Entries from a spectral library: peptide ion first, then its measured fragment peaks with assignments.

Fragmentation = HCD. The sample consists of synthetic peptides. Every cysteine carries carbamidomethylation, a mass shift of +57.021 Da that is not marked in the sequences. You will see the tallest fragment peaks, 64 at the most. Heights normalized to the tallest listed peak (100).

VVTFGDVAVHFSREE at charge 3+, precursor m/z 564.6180
171.149=34 (a2)
199.144=22 (b2)
201.124=2 (internal-VT)
221.129=5 (internal-TF-28)
249.124=2 (internal-TF)
282.181=1 (b3-18)
300.192=4 (b3)
402.685=2 (y6(2+))
421.172=1 (internal-TFGD)
492.569=1
498.573=4 (y13(3+))
520.238=3 (y4)
525.592=4
534.924=2
537.273=4 (y9(2+))
558.615=17 (parent-18(3+))
573.267=1
591.278=1
594.786=2 (y10(2+))
623.297=23 (y11(2+))
667.305=3 (y5)
673.829=1
690.347=1
696.832=21 (y12(2+))
738.349=3 (y13-18(2+))
747.355=100 (y13(2+))
796.890=6 (y14(2+))
804.365=6 (y6)
827.405=1
903.433=2 (y7)
974.471=3 (y8)
Conf.: firm, 99%